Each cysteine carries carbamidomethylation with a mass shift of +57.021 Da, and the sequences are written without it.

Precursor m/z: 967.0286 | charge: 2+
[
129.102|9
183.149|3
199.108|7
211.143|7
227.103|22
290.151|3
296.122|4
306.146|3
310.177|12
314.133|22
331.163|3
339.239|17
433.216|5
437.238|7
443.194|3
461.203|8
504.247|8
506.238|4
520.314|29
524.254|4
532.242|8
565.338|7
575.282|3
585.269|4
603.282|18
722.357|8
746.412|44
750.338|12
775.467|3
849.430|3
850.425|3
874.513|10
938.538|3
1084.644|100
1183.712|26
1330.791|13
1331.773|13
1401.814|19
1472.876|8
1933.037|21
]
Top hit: PESFAAFVPLKPEPIYK [99%]
Theoretical neutral mass: 1932.0397 Da; Error: +1.5 ppm; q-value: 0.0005; Precursor neutral mass: 1932.043 Da; Peptide ends: one end was not made by the enzyme; Order not fixed by the main ion series: P1-E2, P9-L10, P12-E13, P14-I15, Y16-K17
Peak identities:
[
129.102|9 [y1-H2O]
183.149|3 [int. PL-CO]
199.108|7 [a2]
211.143|7 [int. PL]
227.103|22 [b2]
290.151|3 [int. FAA]
296.122|4 [b3-H2O]
306.146|3 [int. SFA]
310.177|12 [y2]
314.133|22 [b3]
331.163|3 [none]
339.239|17 [int. PLK]
433.216|5 [none]
437.238|7 [int. PEPI]
443.194|3 [b4-H2O]
461.203|8 [b4]
504.247|8 [a5]
506.238|4 [none]
520.314|29 [y4]
524.254|4 [none]
532.242|8 [b5]
565.338|7 [int. PLKPE]
575.282|3 [a6]
585.269|4 [b6-H2O]
603.282|18 [b6]
722.357|8 [a7]
746.412|44 [y6]
750.338|12 [b7]
775.467|3 [none]
849.430|3 [b8]
850.425|3 [none]
874.513|10 [y7]
938.538|3 [none]
1084.644|100 [y9]
1183.712|26 [y10]
1330.791|13 [y11]
1331.773|13 [none]
1401.814|19 [y12]
1472.876|8 [y13]
1933.037|21 [none]
]

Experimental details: Organisms in this study: Spodoptera frugiperda and Trichoplusia ni. Recorded for this sample: strain: High Five; material: cells; extract: tryptic peptides, high pH reversed-phase prefractionated; method: MaxQuant Andromeda peak list, HCD FTMS. The proteins had been digested by trypsin. Fragment peaks have been charge-reduced to 1+ wherever their charge could be determined.